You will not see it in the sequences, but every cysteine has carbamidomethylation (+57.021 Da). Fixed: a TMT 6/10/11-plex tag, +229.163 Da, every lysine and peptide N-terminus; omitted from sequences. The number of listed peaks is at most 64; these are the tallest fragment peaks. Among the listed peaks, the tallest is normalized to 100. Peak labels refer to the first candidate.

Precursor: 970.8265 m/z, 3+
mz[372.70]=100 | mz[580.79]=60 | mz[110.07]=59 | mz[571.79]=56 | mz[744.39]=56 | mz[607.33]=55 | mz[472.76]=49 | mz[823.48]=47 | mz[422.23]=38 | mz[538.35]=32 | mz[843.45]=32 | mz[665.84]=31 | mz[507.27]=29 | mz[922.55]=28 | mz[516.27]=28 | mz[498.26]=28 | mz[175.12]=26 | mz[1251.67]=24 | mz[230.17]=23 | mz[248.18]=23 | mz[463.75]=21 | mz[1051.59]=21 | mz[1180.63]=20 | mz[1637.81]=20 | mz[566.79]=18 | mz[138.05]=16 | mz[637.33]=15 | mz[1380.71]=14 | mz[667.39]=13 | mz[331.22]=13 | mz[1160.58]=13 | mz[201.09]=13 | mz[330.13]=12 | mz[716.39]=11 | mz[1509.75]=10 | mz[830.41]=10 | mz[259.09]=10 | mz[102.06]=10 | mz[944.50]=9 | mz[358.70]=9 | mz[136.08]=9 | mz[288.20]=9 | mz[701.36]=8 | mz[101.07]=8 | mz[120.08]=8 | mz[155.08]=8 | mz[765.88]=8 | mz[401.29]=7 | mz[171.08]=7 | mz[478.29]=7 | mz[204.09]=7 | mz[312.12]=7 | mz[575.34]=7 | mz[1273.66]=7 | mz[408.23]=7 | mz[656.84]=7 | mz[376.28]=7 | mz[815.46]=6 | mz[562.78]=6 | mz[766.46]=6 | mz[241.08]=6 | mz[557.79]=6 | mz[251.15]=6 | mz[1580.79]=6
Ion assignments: 175.12 [y1 +R], 288.20 [y2 +L], 401.29 [y3 +L], 538.35 [y4 +H], 667.39 [y5 +E], 766.46 [y6 +V], 823.48 [y7 +G], 922.55 [y8 +V], 1051.59 [y9 +E], 1180.63 [y10 +E], 1251.67 [y11 +A], 1380.71 [y12 +E], 1509.75 [y13 +E], 1580.79 [y14 +A], 1637.81 [y15 +G], 331.22 [b1 +T], 478.29 [b2 +F], 607.33 [b3 +E], 744.39 [b4 +H], 372.70 [b4^2+], 843.45 [b5 +V], 422.23 [b5^2+], 944.50 [b6 +T], 472.76 [b6^2+], 516.27 [b7^2+ +S], 1160.58 [b8 +E], 580.79 [b8^2+], 1273.66 [b9 +I], 637.33 [b9^2+], 665.84 [b10^2+ +G], 701.36 [b11^2+ +A], 765.88 [b12^2+ +E], 830.41 [b13^2+ +E], 463.75 [b6-H2O^2+], 507.27 [b7-H2O^2+], 571.79 [b8-H2O^2+], 656.84 [b10-H2O^2+], 716.39 [a4], 815.46 [a5], 201.09 [int(AE)], 241.08 [int(EE-H2O)], 251.15 [int(HL)], 259.09 [int(EE)], 312.12 [int(AEE-H2O)], 330.13 [int(AEE)], 102.06 [immonium E], 110.07 [immonium H], 120.08 [immonium F], 230.17 [tag ion]
Suggested sequence: TFEHVTSEIGAEEAEEVGVEHLLR
Certainty: 99%
Also possible: -
Chemical formula: C124[13C]4H201N32[15N]O44 | Theoretical neutral mass: 2909.4610 Da | Precursor error: -1.1 ppm | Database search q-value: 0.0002 | From protein: 26S proteasome non-ATPase regulatory subunit 7 (Psmd7, P26516) | Location: 154-177 | Precursor neutral mass: 2909.458 Da | Order taken from the database: none

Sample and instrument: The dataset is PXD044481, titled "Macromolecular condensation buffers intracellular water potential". The biological source of the sample is Mus musculus. Experimental condition: material: primary lung fibroblasts; tmt channels: control, hypoosmotic, hyperosmotic, low temperature, high temperature (duplicates) mixed in one run. Protein cleavage by trypsin. Acquisition details: instrument Q Exactive, fragmentation HCD.